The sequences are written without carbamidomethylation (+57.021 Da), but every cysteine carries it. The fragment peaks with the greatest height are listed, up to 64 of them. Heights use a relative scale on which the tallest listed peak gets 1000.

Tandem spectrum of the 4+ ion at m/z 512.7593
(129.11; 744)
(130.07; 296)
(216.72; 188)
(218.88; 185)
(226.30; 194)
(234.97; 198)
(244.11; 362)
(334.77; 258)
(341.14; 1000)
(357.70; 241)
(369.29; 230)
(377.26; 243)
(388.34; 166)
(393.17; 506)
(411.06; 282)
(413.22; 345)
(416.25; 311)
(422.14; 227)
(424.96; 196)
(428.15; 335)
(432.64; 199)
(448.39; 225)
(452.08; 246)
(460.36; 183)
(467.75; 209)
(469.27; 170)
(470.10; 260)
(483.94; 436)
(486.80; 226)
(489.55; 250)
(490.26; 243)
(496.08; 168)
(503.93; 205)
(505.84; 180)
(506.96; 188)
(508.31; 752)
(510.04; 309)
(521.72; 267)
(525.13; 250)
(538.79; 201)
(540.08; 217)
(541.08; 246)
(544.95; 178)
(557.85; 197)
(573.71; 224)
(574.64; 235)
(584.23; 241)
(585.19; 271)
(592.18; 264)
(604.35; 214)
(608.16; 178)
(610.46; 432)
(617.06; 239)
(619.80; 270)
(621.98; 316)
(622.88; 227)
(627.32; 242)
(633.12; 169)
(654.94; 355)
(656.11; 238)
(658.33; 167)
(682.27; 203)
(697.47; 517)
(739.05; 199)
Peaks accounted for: y2 +PK (244.11); y3 +P (341.14); y4 +Q (469.27); y5 +D (584.23); y14^3 (510.04); b3 +RVH (393.17); b12^2 (697.47); p-H2O^4 (508.31)
Possible sequences:
  RVHQEAKEESAQADQPPK, probability 0.99
PTMs: none
Formula: C85H138N28O31
Theoretical neutral mass: 2047.0083 Da
Matched intensity: 22%
Bonds covered: 7 of 17
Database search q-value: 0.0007
Source protein: Exosome complex component 10 homolog (Rrp6, Q9VFF3)
Neutral mass: 2047.008 Da
Residues whose order the peaks leave open: R1-H3, E5-Q12, P17-K18

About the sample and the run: The study covers Drosophila melanogaster and Homo sapiens. Proteolytic enzyme: trypsin. Tandem mass spectra were obtained on Orbitrap Fusion. Fragment tolerance: 0.5 m/z.